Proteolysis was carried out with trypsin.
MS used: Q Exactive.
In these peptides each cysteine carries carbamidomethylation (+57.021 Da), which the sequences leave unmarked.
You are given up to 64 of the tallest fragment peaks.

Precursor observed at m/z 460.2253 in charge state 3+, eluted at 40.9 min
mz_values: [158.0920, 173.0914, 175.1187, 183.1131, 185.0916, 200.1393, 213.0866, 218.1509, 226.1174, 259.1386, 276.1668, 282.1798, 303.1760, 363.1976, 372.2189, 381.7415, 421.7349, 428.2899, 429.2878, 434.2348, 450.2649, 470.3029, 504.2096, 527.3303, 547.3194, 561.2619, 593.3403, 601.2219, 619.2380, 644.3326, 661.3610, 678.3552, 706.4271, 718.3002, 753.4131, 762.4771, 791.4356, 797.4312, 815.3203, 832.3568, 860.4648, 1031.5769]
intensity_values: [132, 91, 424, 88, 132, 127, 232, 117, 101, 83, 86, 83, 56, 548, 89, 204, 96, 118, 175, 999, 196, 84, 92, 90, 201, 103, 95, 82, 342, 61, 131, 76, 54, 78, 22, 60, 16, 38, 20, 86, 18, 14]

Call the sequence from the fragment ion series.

Precursor m/z 460.2253 at 3+ works out to 1377.654 Da neutral mass.

The y ions, taken from the C-terminus, build up from water plus a proton (19.018):
y1 175.1187: +156.1009 = R
y2 276.1668: +101.0481 = T
y3 363.1976: +87.0308 = S
y4 434.2348: +71.0372 = A
y5 547.3194: +113.0846 = L/I
y6 661.3610: +114.0416 = N
Subtracting the last y ion from MH+: 717.30 = a gap (residues unknown)

Take a proton (1.007) as the start and read the b series from the N-terminus:
b 504.2096: +503.2023 = a gap (residues unknown)
b 619.2380: +115.0284 = D
b 718.3002: +99.0622 = V
b 832.3568: +114.0566 = N

Partial sequence: <gap 503.2023>DVNLASTR. Leu and Ile weigh the same, so both are written L.

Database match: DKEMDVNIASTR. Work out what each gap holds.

The gap of 503.2023 is DKEM, calculated 503.205.
Its calculated mass is 1377.656 Da, and the precursor gives 1377.654.

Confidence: very strong
Peaks accounted for:
ion	m/z
y1-NH3	158.0920
y1	175.1187
b2-H2O	226.1174
y2-NH3	259.1386
y2	276.1668
y3	363.1976
y4	434.2348
b4	504.2096
y5	547.3194
b5-H2O	601.2219
b5	619.2380
y6-NH3	644.3326
y6	661.3610
b6	718.3002
b7-NH3	815.3203
b7	832.3568